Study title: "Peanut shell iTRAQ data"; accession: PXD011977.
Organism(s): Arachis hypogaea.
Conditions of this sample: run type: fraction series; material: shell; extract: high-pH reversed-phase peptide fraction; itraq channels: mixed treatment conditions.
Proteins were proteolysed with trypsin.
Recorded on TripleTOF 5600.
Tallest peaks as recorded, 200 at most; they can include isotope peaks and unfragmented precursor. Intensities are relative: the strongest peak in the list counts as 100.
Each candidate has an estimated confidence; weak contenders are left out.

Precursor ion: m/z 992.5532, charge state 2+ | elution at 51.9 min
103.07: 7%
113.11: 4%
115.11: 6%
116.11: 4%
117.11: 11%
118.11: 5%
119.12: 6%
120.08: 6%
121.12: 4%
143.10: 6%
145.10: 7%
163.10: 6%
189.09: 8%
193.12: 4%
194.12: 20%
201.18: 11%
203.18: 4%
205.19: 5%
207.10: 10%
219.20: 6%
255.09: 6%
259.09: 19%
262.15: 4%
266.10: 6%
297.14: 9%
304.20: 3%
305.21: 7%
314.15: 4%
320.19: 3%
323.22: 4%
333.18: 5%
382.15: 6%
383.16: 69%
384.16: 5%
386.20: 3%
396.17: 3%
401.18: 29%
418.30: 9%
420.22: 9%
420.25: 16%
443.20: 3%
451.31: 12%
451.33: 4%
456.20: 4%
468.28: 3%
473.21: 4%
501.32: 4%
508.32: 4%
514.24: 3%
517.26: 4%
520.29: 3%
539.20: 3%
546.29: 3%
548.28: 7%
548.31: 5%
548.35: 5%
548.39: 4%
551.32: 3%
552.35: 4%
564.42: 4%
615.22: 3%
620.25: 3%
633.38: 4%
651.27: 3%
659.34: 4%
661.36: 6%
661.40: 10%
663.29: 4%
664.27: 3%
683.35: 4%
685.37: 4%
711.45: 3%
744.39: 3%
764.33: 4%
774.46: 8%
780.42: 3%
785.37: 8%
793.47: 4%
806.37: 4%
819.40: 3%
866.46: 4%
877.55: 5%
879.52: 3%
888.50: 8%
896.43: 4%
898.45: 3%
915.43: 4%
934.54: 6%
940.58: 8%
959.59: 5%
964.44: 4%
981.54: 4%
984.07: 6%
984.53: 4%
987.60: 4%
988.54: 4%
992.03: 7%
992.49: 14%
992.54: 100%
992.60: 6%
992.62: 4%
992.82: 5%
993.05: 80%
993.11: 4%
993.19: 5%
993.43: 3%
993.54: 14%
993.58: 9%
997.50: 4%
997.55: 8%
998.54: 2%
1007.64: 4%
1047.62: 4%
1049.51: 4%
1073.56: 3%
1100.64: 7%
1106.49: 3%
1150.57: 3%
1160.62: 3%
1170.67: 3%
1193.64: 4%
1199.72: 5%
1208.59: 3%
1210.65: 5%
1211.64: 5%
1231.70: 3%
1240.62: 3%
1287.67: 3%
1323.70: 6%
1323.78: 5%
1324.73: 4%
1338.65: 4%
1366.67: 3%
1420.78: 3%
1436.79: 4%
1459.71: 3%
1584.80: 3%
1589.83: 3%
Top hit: [iTRAQ8plex]-DQILNVLVTYTASSR - about even, 55%
Observed mass: 1983.092 Da
Peak assignments: 113.11 is reporter | 115.11 is reporter | 116.11 is reporter | 117.11 is reporter | 118.11 is reporter | 119.12 is reporter | 121.12 is reporter | 262.15 is y2 | 305.21 is tag ion | 420.22 is y4 | 420.25 is b1 | 548.31 is b2 | 633.38 is a3 | 661.36 is b3 | 774.46 is b4 | 785.37 is y7 | 888.50 is b5 | 992.54 is p++ | 1100.64 is b7 | 1199.72 is b8 | 1210.65 is y11 | 1323.70 is y12 | 1436.79 is y13